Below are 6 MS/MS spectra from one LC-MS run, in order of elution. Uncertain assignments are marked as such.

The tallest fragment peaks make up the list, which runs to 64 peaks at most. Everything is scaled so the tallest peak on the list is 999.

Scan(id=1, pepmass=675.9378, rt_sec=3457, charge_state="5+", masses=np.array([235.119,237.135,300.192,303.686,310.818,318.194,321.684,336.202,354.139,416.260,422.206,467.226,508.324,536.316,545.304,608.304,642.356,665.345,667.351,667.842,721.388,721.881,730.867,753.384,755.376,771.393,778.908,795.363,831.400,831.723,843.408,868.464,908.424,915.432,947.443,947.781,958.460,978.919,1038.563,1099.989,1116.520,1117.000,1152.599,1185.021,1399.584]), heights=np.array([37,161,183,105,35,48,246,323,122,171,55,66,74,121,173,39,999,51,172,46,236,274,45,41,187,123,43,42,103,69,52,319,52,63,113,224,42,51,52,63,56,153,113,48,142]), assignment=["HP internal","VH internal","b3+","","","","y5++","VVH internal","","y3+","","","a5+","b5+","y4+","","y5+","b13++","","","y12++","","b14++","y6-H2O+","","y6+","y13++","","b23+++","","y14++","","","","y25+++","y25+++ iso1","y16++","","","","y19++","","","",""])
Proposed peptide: SLVVHPATTTHGQMTEEDLRAC(cam)GIEPEQIR, probability 90%
Mods: carbamidomethylation on C22
Formula: C141H231N43O49S2
Bonds covered: 13 of 29
Order not fixed by the main ion series: S1-V3, V4-H5, P6-H11, G12-Q13, T15-E16, L19-G23, Q28-R30

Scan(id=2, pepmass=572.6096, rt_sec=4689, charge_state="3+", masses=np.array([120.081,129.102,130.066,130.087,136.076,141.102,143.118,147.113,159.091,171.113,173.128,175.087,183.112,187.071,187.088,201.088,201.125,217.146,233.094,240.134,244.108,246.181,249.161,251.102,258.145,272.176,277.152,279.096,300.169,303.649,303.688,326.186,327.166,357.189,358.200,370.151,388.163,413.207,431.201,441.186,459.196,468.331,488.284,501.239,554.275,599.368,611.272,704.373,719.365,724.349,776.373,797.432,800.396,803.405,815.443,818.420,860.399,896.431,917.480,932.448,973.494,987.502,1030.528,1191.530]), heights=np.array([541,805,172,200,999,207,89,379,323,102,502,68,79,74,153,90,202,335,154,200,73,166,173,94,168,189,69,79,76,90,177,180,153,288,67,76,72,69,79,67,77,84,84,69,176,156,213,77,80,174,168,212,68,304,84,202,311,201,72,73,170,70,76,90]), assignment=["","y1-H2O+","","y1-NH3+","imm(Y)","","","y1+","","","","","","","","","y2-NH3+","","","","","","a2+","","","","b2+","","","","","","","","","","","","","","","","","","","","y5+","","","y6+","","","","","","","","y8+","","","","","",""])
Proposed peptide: IYMESPVTAIDYDAK, probability 90%
Mods: none
Formula: C77H118N16O26S
Bonds covered: 5 of 14
Order not fixed by the main ion series: I1-Y2, M3-V7, T8-A9, D11-A14

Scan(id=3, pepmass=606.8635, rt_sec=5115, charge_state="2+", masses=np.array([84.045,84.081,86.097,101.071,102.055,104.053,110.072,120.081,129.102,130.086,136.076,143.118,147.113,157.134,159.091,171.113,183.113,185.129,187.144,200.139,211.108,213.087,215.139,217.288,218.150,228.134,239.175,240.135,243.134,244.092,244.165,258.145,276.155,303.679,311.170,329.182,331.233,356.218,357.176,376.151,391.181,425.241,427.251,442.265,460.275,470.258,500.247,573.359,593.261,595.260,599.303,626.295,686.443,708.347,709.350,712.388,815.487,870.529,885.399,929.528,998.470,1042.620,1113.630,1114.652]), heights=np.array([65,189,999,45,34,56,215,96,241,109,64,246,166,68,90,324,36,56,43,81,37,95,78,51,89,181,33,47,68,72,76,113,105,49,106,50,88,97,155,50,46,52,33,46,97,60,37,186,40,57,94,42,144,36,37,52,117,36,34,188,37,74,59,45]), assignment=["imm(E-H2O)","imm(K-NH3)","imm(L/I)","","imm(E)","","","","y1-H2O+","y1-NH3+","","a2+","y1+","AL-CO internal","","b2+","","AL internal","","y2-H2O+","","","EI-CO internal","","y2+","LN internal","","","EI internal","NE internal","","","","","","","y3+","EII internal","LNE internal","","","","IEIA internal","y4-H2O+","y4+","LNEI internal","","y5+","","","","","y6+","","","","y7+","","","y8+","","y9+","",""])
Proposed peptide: VALNEIIEIAK, probability 99%
Mods: none
Formula: C55H97N13O17
Bonds covered: 9 of 10
Order not fixed by the main ion series: V1-A2

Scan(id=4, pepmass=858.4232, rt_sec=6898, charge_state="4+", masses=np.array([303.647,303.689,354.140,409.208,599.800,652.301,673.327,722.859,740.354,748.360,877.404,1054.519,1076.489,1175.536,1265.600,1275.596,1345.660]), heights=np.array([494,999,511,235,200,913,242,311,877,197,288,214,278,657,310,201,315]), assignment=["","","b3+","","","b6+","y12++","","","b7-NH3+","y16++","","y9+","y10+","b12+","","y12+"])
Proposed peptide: (pyro)-QNQLNAIAKGDEVVTIGGMYAVVDEVDNDNKK, probability 60%

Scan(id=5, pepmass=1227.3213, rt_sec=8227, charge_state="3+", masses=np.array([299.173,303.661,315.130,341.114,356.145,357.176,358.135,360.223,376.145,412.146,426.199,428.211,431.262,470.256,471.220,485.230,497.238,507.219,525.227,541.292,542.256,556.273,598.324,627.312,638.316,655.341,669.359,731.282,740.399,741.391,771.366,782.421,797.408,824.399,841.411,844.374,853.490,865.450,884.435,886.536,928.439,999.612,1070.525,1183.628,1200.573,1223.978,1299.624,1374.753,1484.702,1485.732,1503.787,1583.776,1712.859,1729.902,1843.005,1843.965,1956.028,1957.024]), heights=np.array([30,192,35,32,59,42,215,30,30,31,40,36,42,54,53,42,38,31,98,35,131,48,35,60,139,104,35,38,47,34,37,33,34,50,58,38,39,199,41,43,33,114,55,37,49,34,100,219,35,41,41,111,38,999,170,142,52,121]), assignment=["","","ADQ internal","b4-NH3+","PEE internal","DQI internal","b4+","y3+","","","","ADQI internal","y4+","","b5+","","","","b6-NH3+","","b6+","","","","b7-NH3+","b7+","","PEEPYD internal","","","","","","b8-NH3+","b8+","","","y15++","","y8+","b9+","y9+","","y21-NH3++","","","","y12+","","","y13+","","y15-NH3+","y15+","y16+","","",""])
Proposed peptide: NAGDIALWSGIAAGADQIIIPEEPYDIKEVVANVK, probability 90%
Mods: none
Formula: C166H263N41O53
Bonds covered: 14 of 34
Order not fixed by the main ion series: N1-D4, G10-I19, P21-E22, P24-D26, K28-V31, N33-K35

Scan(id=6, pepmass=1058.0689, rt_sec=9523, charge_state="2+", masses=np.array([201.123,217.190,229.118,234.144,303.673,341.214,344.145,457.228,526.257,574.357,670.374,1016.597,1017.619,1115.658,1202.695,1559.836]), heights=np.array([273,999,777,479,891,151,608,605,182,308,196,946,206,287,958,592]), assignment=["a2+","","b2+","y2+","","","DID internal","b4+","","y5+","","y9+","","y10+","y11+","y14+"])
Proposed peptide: LDIDVDELSVSELINLISK, probability 90%
Mods: none
Formula: C93H159N21O34
Bonds covered: 8 of 18
Order not fixed by the main ion series: L1-D2, I3-D4, D6-L8, S11-I14, N15-I17, S18-K19

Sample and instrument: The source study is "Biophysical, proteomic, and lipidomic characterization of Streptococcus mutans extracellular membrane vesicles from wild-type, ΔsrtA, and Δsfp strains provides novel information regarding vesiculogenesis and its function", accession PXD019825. Species sampled: Streptococcus mutans serotype C. Streptococcus mutans wild type and deletion mutants of sortase A and the 4'-phosphopantetheinyl transferase Sfp were compared. These runs are the proteomes of cytoplasmic membrane preparations from each strain. The design tests how the gene deletions change the membrane proteome. Recorded for this sample: material: cytoplasmic membrane; medium: Terleckyj defined medium; genotype: wild type. Enzyme used for proteolysis: trypsin. Instrument | Q Exactive HF.